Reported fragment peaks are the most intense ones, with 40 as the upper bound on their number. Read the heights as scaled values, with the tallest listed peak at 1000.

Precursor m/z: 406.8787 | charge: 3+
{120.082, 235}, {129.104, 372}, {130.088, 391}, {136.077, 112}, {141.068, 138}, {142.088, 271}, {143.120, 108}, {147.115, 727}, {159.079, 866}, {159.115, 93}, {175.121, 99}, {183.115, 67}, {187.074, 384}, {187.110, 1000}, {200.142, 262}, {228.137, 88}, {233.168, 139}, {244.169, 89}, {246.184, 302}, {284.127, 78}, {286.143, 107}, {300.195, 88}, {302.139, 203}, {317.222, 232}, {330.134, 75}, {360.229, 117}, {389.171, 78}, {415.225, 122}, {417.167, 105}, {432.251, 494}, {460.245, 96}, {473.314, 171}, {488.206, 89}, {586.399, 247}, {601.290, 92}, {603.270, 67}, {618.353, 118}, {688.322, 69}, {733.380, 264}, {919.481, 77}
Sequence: DALK[Carboxymethyl]DSVDAVK
How sure: 75%
Precursor neutral mass: 1217.614 Da
Peak labels:
- 129.104: y_1-H2O
- 130.088: y_1-NH3
- 147.115: y_1
- 159.079: a_2
- 159.115: y_3++
- 187.074: b_2
- 187.110: internal SV
- 246.184: y_2
- 286.143: internal VDA
- 300.195: y_3-NH3
- 302.139: internal K[Carboxymethyl]D
- 317.222: y_3
- 389.171: internal K[Carboxymethyl]DS
- 415.225: y_4-NH3
- 417.167: internal DSVD
- 432.251: y_4
- 460.245: y_8++
- 601.290: b_5
- 618.353: y_6
- 688.322: b_6
- 733.380: y_7
- 919.481: y_8

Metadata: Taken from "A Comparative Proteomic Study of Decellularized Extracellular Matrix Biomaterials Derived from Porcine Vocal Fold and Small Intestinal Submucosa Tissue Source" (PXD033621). Source species: Sus scrofa. Recorded for this sample: material: small intestinal submucosa; treatment: decellularized (commercial). Digested with trypsin. Mass spectrometer: Orbitrap Fusion.